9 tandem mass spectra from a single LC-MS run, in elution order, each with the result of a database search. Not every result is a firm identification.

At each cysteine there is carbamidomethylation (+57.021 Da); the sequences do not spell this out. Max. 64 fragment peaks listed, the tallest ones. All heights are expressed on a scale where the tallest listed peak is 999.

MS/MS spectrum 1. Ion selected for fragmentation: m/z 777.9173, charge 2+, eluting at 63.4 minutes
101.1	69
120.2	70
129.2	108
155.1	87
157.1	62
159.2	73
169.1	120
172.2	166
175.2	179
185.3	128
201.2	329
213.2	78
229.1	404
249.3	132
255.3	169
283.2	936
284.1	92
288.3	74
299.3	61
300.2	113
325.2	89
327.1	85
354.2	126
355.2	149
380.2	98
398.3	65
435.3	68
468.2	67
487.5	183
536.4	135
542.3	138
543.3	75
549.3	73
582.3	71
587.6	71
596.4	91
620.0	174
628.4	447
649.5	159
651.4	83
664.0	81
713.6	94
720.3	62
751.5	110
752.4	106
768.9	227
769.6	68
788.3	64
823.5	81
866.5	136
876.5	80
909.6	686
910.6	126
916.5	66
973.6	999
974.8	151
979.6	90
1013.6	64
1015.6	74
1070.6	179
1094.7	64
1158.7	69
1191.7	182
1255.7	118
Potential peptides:
* DLAPGQPVQLTM(ox)IR (prob. 99%)
Annotated peaks:
101.1	69	n/a
120.2	70	n/a
129.2	108	n/a
155.1	87	n/a
157.1	62	y1-18
159.2	73	n/a
169.1	120	n/a
172.2	166	n/a
175.2	179	y1
185.3	128	n/a
201.2	329	a2
213.2	78	n/a
229.1	404	b2
249.3	132	n/a
255.3	169	n/a
283.2	936	n/a
284.1	92	n/a
288.3	74	y2
299.3	61	n/a
300.2	113	b3
325.2	89	n/a
327.1	85	n/a
354.2	126	n/a
355.2	149	n/a
380.2	98	n/a
398.3	65	n/a
435.3	68	y3
468.2	67	n/a
487.5	183	y8^2+
536.4	135	y4
542.3	138	y9-18^2+
543.3	75	n/a
549.3	73	n/a
582.3	71	b6
587.6	71	n/a
596.4	91	n/a
620.0	174	n/a
628.4	447	y11^2+
649.5	159	y5
651.4	83	a7
664.0	81	y12^2+
713.6	94	n/a
720.3	62	y13^2+
751.5	110	n/a
752.4	106	n/a
768.9	227	parent-18^2+
769.6	68	n/a
788.3	64	n/a
823.5	81	n/a
866.5	136	n/a
876.5	80	y7
909.6	686	n/a
910.6	126	n/a
916.5	66	n/a
973.6	999	y8
974.8	151	y8 13C
979.6	90	n/a
1013.6	64	n/a
1015.6	74	n/a
1070.6	179	n/a
1094.7	64	n/a
1158.7	69	y10
1191.7	182	n/a
1255.7	118	y11

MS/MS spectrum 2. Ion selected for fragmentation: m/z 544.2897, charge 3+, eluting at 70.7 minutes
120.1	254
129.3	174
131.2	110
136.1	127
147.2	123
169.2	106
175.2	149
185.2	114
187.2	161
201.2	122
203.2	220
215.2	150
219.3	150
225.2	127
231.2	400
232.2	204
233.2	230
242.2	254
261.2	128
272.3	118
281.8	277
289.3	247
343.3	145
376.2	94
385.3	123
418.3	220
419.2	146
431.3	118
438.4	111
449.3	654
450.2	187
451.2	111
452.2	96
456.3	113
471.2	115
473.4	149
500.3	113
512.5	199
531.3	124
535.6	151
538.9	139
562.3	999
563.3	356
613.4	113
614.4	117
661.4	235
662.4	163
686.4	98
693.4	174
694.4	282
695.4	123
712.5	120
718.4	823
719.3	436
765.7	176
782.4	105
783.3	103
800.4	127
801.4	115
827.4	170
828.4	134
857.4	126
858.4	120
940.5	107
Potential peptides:
* LQTITENLGVICGGR (prob. 99%)
Annotated peaks:
120.1	254	n/a
129.3	174	n/a
131.2	110	n/a
136.1	127	n/a
147.2	123	n/a
169.2	106	n/a
175.2	149	y1
185.2	114	n/a
187.2	161	n/a
201.2	122	n/a
203.2	220	n/a
215.2	150	y2-17
219.3	150	n/a
225.2	127	b2-17 or y4^2+
231.2	400	n/a
232.2	204	y2
233.2	230	n/a
242.2	254	b2
261.2	128	n/a
272.3	118	n/a
281.8	277	y5^2+
289.3	247	y3
343.3	145	b3
376.2	94	n/a
385.3	123	n/a
418.3	220	n/a
419.2	146	n/a
431.3	118	y4-18
438.4	111	b4-18
449.3	654	y4
450.2	187	y4 13C
451.2	111	n/a
452.2	96	n/a
456.3	113	b4
471.2	115	n/a
473.4	149	y9^2+
500.3	113	n/a
512.5	199	n/a
531.3	124	n/a
535.6	151	b10^2+
538.9	139	n/a
562.3	999	y5
563.3	356	y5 13C
613.4	113	n/a
614.4	117	n/a
661.4	235	y6
662.4	163	n/a
686.4	98	b6
693.4	174	n/a
694.4	282	n/a
695.4	123	n/a
712.5	120	n/a
718.4	823	y7
719.3	436	y7 13C
765.7	176	n/a
782.4	105	n/a
783.3	103	n/a
800.4	127	b7
801.4	115	n/a
827.4	170	n/a
828.4	134	n/a
857.4	126	n/a
858.4	120	n/a
940.5	107	n/a

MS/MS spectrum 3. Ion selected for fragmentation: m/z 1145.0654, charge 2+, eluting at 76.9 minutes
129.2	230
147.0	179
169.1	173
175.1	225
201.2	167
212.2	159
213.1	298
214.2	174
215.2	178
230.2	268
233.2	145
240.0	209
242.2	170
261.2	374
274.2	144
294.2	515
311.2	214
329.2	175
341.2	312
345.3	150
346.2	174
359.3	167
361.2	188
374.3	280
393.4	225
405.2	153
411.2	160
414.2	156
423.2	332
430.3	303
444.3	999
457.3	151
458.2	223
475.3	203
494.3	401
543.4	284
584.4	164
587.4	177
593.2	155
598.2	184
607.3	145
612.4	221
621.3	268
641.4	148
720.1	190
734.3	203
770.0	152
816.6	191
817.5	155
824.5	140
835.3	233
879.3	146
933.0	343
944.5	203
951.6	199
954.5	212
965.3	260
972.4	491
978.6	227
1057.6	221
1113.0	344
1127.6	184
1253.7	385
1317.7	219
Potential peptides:
* SSGEPYITHPVAVACILAEM(ox)K (prob. 99%)
Annotated peaks:
129.2	230	n/a
147.0	179	a2 or y1
169.1	173	n/a
175.1	225	b2
201.2	167	n/a
212.2	159	n/a
213.1	298	n/a
214.2	174	n/a
215.2	178	n/a
230.2	268	n/a
233.2	145	n/a
240.0	209	n/a
242.2	170	n/a
261.2	374	n/a
274.2	144	n/a
294.2	515	y2
311.2	214	n/a
329.2	175	n/a
341.2	312	n/a
345.3	150	n/a
346.2	174	n/a
359.3	167	n/a
361.2	188	b4
374.3	280	n/a
393.4	225	n/a
405.2	153	y3-18
411.2	160	n/a
414.2	156	n/a
423.2	332	y3
430.3	303	n/a
444.3	999	n/a
457.3	151	n/a
458.2	223	b5
475.3	203	n/a
494.3	401	y4
543.4	284	n/a
584.4	164	n/a
587.4	177	n/a
593.2	155	a6
598.2	184	n/a
607.3	145	y5
612.4	221	n/a
621.3	268	b6
641.4	148	n/a
720.1	190	n/a
734.3	203	b7
770.0	152	n/a
816.6	191	n/a
817.5	155	n/a
824.5	140	n/a
835.3	233	b8 or y15^2+
879.3	146	n/a
933.0	343	n/a
944.5	203	a9
951.6	199	y8
954.5	212	b9-18
965.3	260	n/a
972.4	491	b9
978.6	227	n/a
1057.6	221	n/a
1113.0	344	n/a
1127.6	184	n/a
1253.7	385	n/a
1317.7	219	y12

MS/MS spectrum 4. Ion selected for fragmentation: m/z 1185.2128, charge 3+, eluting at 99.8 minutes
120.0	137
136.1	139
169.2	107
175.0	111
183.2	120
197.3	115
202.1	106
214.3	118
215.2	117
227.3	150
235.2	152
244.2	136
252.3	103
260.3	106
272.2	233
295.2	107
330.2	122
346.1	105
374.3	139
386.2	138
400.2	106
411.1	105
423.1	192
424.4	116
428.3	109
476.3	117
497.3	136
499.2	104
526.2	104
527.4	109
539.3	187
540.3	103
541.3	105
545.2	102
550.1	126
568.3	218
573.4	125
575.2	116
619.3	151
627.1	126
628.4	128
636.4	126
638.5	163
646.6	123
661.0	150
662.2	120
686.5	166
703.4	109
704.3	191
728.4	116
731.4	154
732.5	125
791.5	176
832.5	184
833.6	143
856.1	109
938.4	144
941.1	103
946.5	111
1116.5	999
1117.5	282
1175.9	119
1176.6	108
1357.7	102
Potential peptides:
* FM(ox)SDASIYAYLSM(ox)EQAVADAGLAPEVYQNNPR (prob. 90%)
Annotated peaks:
120.0	137	n/a
136.1	139	imm(Y)
169.2	107	n/a
175.0	111	y1
183.2	120	n/a
197.3	115	n/a
202.1	106	n/a
214.3	118	n/a
215.2	117	n/a
227.3	150	n/a
235.2	152	n/a
244.2	136	n/a
252.3	103	n/a
260.3	106	n/a
272.2	233	y2
295.2	107	b2
330.2	122	n/a
346.1	105	n/a
374.3	139	n/a
386.2	138	y3
400.2	106	n/a
411.1	105	n/a
423.1	192	n/a
424.4	116	n/a
428.3	109	n/a
476.3	117	n/a
497.3	136	b4
499.2	104	n/a
526.2	104	n/a
527.4	109	n/a
539.3	187	n/a
540.3	103	n/a
541.3	105	n/a
545.2	102	n/a
550.1	126	n/a
568.3	218	b5
573.4	125	n/a
575.2	116	n/a
619.3	151	n/a
627.1	126	n/a
628.4	128	y5
636.4	126	n/a
638.5	163	n/a
646.6	123	n/a
661.0	150	n/a
662.2	120	n/a
686.5	166	n/a
703.4	109	n/a
704.3	191	n/a
728.4	116	n/a
731.4	154	n/a
732.5	125	n/a
791.5	176	y6
832.5	184	n/a
833.6	143	n/a
856.1	109	n/a
938.4	144	n/a
941.1	103	n/a
946.5	111	n/a
1116.5	999	y9
1117.5	282	y9 13C
1175.9	119	n/a
1176.6	108	n/a
1357.7	102	y12

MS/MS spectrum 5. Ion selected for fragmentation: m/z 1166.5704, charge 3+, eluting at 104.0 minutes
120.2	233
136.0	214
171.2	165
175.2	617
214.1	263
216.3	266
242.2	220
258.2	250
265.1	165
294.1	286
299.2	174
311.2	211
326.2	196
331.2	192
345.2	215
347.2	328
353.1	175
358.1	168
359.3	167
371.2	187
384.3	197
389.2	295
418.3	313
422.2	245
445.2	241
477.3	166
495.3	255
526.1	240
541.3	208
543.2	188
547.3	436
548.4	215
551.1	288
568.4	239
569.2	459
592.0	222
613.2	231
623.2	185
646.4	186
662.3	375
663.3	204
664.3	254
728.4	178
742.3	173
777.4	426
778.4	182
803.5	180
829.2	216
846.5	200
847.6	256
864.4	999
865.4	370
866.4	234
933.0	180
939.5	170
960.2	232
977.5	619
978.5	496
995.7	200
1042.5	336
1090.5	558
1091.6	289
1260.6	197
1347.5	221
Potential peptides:
* QISQEYDLFLTDNPSNLTASGLLLSDDESGVR (prob. 90%)
Annotated peaks:
120.2	233	imm(F)
136.0	214	imm(Y)
171.2	165	n/a
175.2	617	y1
214.1	263	n/a
216.3	266	n/a
242.2	220	b2
258.2	250	n/a
265.1	165	n/a
294.1	286	n/a
299.2	174	n/a
311.2	211	b3-18
326.2	196	n/a
331.2	192	y3
345.2	215	n/a
347.2	328	n/a
353.1	175	n/a
358.1	168	n/a
359.3	167	n/a
371.2	187	n/a
384.3	197	n/a
389.2	295	y7^2+
418.3	313	y4
422.2	245	n/a
445.2	241	n/a
477.3	166	n/a
495.3	255	n/a
526.1	240	n/a
541.3	208	n/a
543.2	188	n/a
547.3	436	y5
548.4	215	n/a
551.1	288	n/a
568.4	239	b5-18
569.2	459	n/a
592.0	222	n/a
613.2	231	n/a
623.2	185	n/a
646.4	186	n/a
662.3	375	y6
663.3	204	y6 13C
664.3	254	n/a
728.4	178	n/a
742.3	173	n/a
777.4	426	y7
778.4	182	y7 13C
803.5	180	n/a
829.2	216	n/a
846.5	200	b7-18 or y8-18
847.6	256	n/a
864.4	999	y8 or b7
865.4	370	n/a
866.4	234	n/a
933.0	180	n/a
939.5	170	n/a
960.2	232	n/a
977.5	619	y9 or b8
978.5	496	n/a
995.7	200	n/a
1042.5	336	n/a
1090.5	558	y10
1091.6	289	y10 13C
1260.6	197	y12
1347.5	221	n/a

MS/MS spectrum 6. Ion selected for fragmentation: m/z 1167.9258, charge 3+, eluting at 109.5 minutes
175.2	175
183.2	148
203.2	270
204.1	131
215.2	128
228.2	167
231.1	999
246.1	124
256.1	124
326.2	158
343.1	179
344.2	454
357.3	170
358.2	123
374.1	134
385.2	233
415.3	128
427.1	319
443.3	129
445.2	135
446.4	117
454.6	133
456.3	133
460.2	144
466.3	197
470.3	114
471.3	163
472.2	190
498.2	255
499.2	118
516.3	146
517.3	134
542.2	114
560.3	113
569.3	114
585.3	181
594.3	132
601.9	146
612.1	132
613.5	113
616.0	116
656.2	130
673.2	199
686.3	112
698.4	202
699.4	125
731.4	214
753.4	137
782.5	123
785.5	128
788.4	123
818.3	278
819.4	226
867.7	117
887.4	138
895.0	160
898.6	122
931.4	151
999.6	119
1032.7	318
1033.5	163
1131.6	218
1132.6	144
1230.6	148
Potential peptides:
* TEITANSADINIEDLISQEDVVVTLSHQGYVK (prob. 90%)
Annotated peaks:
175.2	175	n/a
183.2	148	n/a
203.2	270	n/a
204.1	131	n/a
215.2	128	n/a
228.2	167	y2-18
231.1	999	b2
246.1	124	y2
256.1	124	n/a
326.2	158	b3-18
343.1	179	n/a
344.2	454	b3
357.3	170	n/a
358.2	123	n/a
374.1	134	n/a
385.2	233	n/a
415.3	128	n/a
427.1	319	b4-18
443.3	129	n/a
445.2	135	b4
446.4	117	n/a
454.6	133	n/a
456.3	133	n/a
460.2	144	n/a
466.3	197	y4
470.3	114	n/a
471.3	163	n/a
472.2	190	n/a
498.2	255	n/a
499.2	118	n/a
516.3	146	b5
517.3	134	n/a
542.2	114	n/a
560.3	113	n/a
569.3	114	n/a
585.3	181	n/a
594.3	132	y5
601.9	146	n/a
612.1	132	n/a
613.5	113	n/a
616.0	116	y11^2+
656.2	130	n/a
673.2	199	n/a
686.3	112	n/a
698.4	202	n/a
699.4	125	n/a
731.4	214	y6
753.4	137	n/a
782.5	123	n/a
785.5	128	n/a
788.4	123	b8
818.3	278	y7
819.4	226	n/a
867.7	117	n/a
887.4	138	n/a
895.0	160	y16^2+
898.6	122	n/a
931.4	151	y8
999.6	119	n/a
1032.7	318	y9
1033.5	163	y9 13C
1131.6	218	y10
1132.6	144	y10 13C
1230.6	148	y11

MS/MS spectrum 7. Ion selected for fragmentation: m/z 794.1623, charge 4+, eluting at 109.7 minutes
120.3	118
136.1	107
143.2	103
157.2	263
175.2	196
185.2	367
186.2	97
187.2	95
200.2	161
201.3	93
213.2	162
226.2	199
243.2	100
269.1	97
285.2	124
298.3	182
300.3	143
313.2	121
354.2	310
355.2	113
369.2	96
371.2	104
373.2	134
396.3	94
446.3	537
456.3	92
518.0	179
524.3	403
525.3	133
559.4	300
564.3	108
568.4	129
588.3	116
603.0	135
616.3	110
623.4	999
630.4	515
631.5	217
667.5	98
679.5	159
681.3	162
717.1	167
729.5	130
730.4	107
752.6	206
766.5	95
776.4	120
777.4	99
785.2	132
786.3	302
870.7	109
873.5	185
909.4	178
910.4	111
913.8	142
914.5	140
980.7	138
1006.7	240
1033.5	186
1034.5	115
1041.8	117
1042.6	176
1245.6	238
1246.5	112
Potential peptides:
* GLPQQPIDQNLLDALAAGLPDCSGVALGVDR (prob. 80%)
* GLPQQPIDNNLLAALEAGLPDCSGVALGVDR (prob. 10%)
Annotated peaks (best match):
120.3	118	n/a
136.1	107	n/a
143.2	103	a2
157.2	263	y1-18
175.2	196	y1
185.2	367	n/a
186.2	97	n/a
187.2	95	n/a
200.2	161	n/a
201.3	93	n/a
213.2	162	n/a
226.2	199	n/a
243.2	100	n/a
269.1	97	n/a
285.2	124	n/a
298.3	182	n/a
300.3	143	n/a
313.2	121	n/a
354.2	310	n/a
355.2	113	n/a
369.2	96	n/a
371.2	104	y3-18
373.2	134	n/a
396.3	94	b4
446.3	537	y4
456.3	92	n/a
518.0	179	n/a
524.3	403	b5
525.3	133	b5 13C
559.4	300	y5
564.3	108	n/a
568.4	129	n/a
588.3	116	n/a
603.0	135	n/a
616.3	110	n/a
623.4	999	y12^2+
630.4	515	y6
631.5	217	y6 13C
667.5	98	n/a
679.5	159	n/a
681.3	162	n/a
717.1	167	n/a
729.5	130	y7
730.4	107	n/a
752.6	206	n/a
766.5	95	n/a
776.4	120	n/a
777.4	99	n/a
785.2	132	n/a
786.3	302	y8
870.7	109	n/a
873.5	185	y9
909.4	178	n/a
910.4	111	n/a
913.8	142	n/a
914.5	140	n/a
980.7	138	n/a
1006.7	240	n/a
1033.5	186	y10
1034.5	115	y10 13C
1041.8	117	n/a
1042.6	176	n/a
1245.6	238	y12
1246.5	112	y12 13C

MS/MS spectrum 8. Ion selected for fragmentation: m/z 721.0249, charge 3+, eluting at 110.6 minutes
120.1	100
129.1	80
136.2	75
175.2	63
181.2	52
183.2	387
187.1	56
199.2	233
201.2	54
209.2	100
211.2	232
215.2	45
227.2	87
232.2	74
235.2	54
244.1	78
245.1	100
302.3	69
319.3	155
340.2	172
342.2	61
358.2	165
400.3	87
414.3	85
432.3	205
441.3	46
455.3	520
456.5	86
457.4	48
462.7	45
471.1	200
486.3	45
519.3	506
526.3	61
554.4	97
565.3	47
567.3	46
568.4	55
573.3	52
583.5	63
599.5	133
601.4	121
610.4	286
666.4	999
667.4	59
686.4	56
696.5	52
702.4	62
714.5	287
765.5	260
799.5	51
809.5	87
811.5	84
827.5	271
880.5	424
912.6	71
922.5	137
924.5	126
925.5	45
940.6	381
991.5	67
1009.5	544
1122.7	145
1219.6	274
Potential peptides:
* HTFASHFM(ox)MNGGNILVLQK (prob. 20%)
* HTFASHFMM(ox)NGGNILVLQK (prob. 15%)
* none of these (prob. 65%)
Annotated peaks (best match):
120.1	100	imm(F)
129.1	80	y1-18
136.2	75	n/a
175.2	63	n/a
181.2	52	n/a
183.2	387	n/a
187.1	56	n/a
199.2	233	n/a
201.2	54	n/a
209.2	100	n/a
211.2	232	a2
215.2	45	n/a
227.2	87	n/a
232.2	74	n/a
235.2	54	n/a
244.1	78	y4^2+
245.1	100	n/a
302.3	69	n/a
319.3	155	n/a
340.2	172	n/a
342.2	61	n/a
358.2	165	a3
400.3	87	n/a
414.3	85	y7^2+
432.3	205	n/a
441.3	46	n/a
455.3	520	n/a
456.5	86	n/a
457.4	48	n/a
462.7	45	n/a
471.1	200	y9^2+
486.3	45	n/a
519.3	506	n/a
526.3	61	b5-18
554.4	97	n/a
565.3	47	n/a
567.3	46	n/a
568.4	55	n/a
573.3	52	n/a
583.5	63	y5-17
599.5	133	n/a
601.4	121	n/a
610.4	286	n/a
666.4	999	n/a
667.4	59	n/a
686.4	56	n/a
696.5	52	y6-17
702.4	62	n/a
714.5	287	n/a
765.5	260	n/a
799.5	51	n/a
809.5	87	y14^2+ or y7-18
811.5	84	n/a
827.5	271	y7
880.5	424	n/a
912.6	71	n/a
922.5	137	n/a
924.5	126	y9-17
925.5	45	y9-17 13C
940.6	381	n/a
991.5	67	n/a
1009.5	544	n/a
1122.7	145	n/a
1219.6	274	n/a

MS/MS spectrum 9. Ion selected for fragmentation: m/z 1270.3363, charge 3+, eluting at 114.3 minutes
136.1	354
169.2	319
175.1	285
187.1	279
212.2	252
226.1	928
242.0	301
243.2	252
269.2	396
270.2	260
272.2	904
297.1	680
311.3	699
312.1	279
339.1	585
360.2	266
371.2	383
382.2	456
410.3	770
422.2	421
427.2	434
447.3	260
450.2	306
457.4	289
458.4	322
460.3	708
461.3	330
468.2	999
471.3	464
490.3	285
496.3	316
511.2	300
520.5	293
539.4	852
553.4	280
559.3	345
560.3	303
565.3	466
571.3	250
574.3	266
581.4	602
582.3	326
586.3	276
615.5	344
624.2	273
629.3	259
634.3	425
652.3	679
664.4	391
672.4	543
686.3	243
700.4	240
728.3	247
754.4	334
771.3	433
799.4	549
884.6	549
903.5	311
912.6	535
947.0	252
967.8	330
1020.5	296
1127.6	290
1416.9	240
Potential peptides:
* APGALELFLGNAGTAM(ox)RPLAAALCLGQNEIVLTGEPR picked at isotope +1 (prob. 85%)
* none of these (prob. 15%)
Annotated peaks:
136.1	354	n/a
169.2	319	b2
175.1	285	y1
187.1	279	n/a
212.2	252	n/a
226.1	928	b3
242.0	301	n/a
243.2	252	n/a
269.2	396	n/a
270.2	260	n/a
272.2	904	y2
297.1	680	b4
311.3	699	n/a
312.1	279	n/a
339.1	585	n/a
360.2	266	n/a
371.2	383	n/a
382.2	456	n/a
410.3	770	b5
422.2	421	n/a
427.2	434	n/a
447.3	260	n/a
450.2	306	n/a
457.4	289	n/a
458.4	322	y4
460.3	708	n/a
461.3	330	n/a
468.2	999	n/a
471.3	464	n/a
490.3	285	n/a
496.3	316	n/a
511.2	300	n/a
520.5	293	n/a
539.4	852	b6
553.4	280	n/a
559.3	345	y5
560.3	303	n/a
565.3	466	n/a
571.3	250	n/a
574.3	266	n/a
581.4	602	n/a
582.3	326	n/a
586.3	276	n/a
615.5	344	n/a
624.2	273	n/a
629.3	259	n/a
634.3	425	n/a
652.3	679	b7
664.4	391	n/a
672.4	543	y6
686.3	243	n/a
700.4	240	n/a
728.3	247	n/a
754.4	334	n/a
771.3	433	y7
799.4	549	b8
884.6	549	y8
903.5	311	n/a
912.6	535	b9
947.0	252	n/a
967.8	330	n/a
1020.5	296	n/a
1127.6	290	y10
1416.9	240	n/a

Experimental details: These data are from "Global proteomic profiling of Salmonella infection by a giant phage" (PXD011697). Proteins were subjected to digestion with trypsin. Acquired on Orbitrap Fusion Lumos. Fragment m/z values are accurate only to about 0.5.